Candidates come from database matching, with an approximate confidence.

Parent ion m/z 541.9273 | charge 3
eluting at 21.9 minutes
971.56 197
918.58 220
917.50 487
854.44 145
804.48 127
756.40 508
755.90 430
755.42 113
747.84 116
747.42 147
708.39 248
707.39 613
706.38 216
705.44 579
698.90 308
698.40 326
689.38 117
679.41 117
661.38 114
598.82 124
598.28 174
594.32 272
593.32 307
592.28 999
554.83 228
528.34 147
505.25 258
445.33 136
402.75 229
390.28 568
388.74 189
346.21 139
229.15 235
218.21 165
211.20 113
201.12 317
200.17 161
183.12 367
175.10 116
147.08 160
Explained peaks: y1 147.08, y2 218.21, y3^2+ 183.12, y4 528.34, y8 971.56, y9^2+ 554.83, y10^2+ 598.28, y12^2+ 698.40, y13^2+ 755.90, b2 229.15, y2-H2O 200.17, y12-H2O^2+ 689.38, b2-H2O 211.20, a2 201.12
Possible sequences:
1. LDSLSHDNVDYFAK: 0.99
Mods: none; Molecular formula: C72H106N18O25; Calculated monoisotopic mass: 1622.7577 Da; Error: +1.5 ppm; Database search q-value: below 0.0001; Protein's organism: Nitrosopumilus maritimus; Order not shown by the fragments: S3-L4, D7-D10

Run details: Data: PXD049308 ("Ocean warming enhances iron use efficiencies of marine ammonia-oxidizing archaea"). Taxon: Nitrosopumilus maritimus SCM1. Sample details: strain: SCM1; material: whole cells; medium: trace metal clean medium with 1 mM ammonia. The peptides come from proteins digested with trypsin. The mass spectrometer was Orbitrap Fusion. Fragments were measured at unit resolution, so match them within 0.5 m/z.